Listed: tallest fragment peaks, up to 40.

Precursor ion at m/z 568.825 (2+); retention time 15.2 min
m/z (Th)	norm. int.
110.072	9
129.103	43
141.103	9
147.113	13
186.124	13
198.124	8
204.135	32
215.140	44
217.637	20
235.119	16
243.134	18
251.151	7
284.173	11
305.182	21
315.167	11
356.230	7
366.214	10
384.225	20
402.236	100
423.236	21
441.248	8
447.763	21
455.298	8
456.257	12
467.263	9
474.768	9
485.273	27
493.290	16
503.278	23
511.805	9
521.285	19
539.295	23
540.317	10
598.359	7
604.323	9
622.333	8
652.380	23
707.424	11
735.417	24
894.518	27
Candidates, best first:
  LEK(+114.04)IHPTGK: 99%
Formula: C50H85N15O15 | Monoisotopic mass: 1135.6350 Da | Share of listed intensity explained: 79% | Bond coverage: 7 of 8 | Protein match: Replication protein A 14 kDa subunit (RPA3, P35244) | Position in protein: 31-39 | Organism: Homo sapiens | Precursor neutral mass: 1135.635 Da
Explained peaks:
110.072: imm H
129.103: y1-H2O
147.113: y1
186.124: y2-H2O
204.135: y2
215.140: a2
235.119: internal HP
243.134: b2
251.151: internal IH
305.182: y3
356.230: internal K(+114.04)I
384.225: y4-H2O
402.236: y4
447.763: y7++
467.263: b7++
485.273: b3
493.290: internal K(+114.04)IH
503.278: y8-H2O++
521.285: y5-H2O
539.295: y5
598.359: b4
622.333: internal EK(+114.04)IH
652.380: y6
707.424: a5
735.417: b5
894.518: y7

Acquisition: The sample material stems from Homo sapiens. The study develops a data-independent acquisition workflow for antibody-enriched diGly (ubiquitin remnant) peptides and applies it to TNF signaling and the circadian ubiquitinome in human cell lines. The sample: strain: U2OS; material: cells; treatment: MG132 (proteasome inhibitor); dose: 10 µM; time: 4 h; medium: DMEM with 10% fetal bovine serum; extract: diGly (K-ε-GG) antibody enrichment; fraction: pool P2. Protease for the digest: trypsin. Measured on Q Exactive (HCD).